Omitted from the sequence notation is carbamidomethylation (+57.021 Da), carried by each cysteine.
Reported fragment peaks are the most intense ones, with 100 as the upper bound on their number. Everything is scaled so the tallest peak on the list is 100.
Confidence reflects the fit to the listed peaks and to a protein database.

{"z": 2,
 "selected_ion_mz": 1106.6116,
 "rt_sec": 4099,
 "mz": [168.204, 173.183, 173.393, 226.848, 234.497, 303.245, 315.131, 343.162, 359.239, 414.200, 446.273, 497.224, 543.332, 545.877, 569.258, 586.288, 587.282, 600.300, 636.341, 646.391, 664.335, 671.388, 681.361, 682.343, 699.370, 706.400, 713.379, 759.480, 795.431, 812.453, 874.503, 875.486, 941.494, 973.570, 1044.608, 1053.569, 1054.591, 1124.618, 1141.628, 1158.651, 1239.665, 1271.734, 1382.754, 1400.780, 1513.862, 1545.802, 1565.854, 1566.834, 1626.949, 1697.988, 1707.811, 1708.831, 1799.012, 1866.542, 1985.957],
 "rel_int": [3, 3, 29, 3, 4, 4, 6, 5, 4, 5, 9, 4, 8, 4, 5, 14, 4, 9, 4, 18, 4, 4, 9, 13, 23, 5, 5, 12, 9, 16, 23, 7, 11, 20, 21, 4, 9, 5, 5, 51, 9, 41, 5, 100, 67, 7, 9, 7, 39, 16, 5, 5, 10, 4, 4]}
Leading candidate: VNEATALIELNAVDITVSLAR (0.99)
Chemical formula: C96H166N26O33 | Matched intensity: 79% | Bond coverage: 15 of 20 | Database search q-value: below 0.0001 | Protein's organism: Ferrimicrobium acidiphilum | Observed mass: 2211.209 Da
Peak annotations:
1400.780 → y13
1513.862 → y14
1158.651 → y11
1271.734 → y12
1626.949 → y15
699.370 → b7
874.503 → y8
1044.608 → y10
973.570 → y9
646.391 → y6
812.453 → b8
1697.988 → y16
586.288 → b6
682.343 → b7-NH3
759.480 → y7
941.494 → b9
795.431 → b8-NH3
1054.591 → b10
681.361 → b7-H2O
446.273 → y4
1239.665 → b12
1566.834 → b15
315.131 → internal NEA
1141.628 → y11-NH3
569.258 → b6-NH3
343.162 → b3
1382.754 → y13-H2O
414.200 → b4
359.239 → y3

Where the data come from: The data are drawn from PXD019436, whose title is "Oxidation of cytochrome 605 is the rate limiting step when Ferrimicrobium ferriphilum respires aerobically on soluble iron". Biological source: Ferrimicrobium acidiphilum DSM 19497. Recorded for this sample: run type: fraction series; strain: DSM 19497; material: cells; fraction: basic reverse phase fraction 01. The digestion used trypsin. Spectra were acquired by HCD fragmentation; the instrument was Orbitrap Fusion.